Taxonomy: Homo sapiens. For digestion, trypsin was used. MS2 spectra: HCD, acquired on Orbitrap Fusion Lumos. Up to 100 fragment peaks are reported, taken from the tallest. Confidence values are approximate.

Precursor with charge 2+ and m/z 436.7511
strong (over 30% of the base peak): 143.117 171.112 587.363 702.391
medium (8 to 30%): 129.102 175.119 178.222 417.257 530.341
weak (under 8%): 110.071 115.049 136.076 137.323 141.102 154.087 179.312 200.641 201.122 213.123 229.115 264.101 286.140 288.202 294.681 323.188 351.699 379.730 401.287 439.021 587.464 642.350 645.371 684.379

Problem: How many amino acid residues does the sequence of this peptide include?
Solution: It contains 7 residues.

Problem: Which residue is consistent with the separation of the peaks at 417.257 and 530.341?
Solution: The residue mass of leucine or isoleucine (L/I) is 113.084, which matches the gap of 113.084.

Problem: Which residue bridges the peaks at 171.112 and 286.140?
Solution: The distance between the peaks is 115.028, which fits the residue mass of aspartate (D), 115.027.

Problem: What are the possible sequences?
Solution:
* GLDGLK(gg)R [0.99]

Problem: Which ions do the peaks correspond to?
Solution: 143.12 -> a2, 171.11 -> b2, 175.12 -> y1, 286.14 -> b3, 351.70 -> y5^2, 417.26 -> y2, 530.34 -> y3, 587.36 -> y4, 684.38 -> y5-H2O, 702.39 -> y5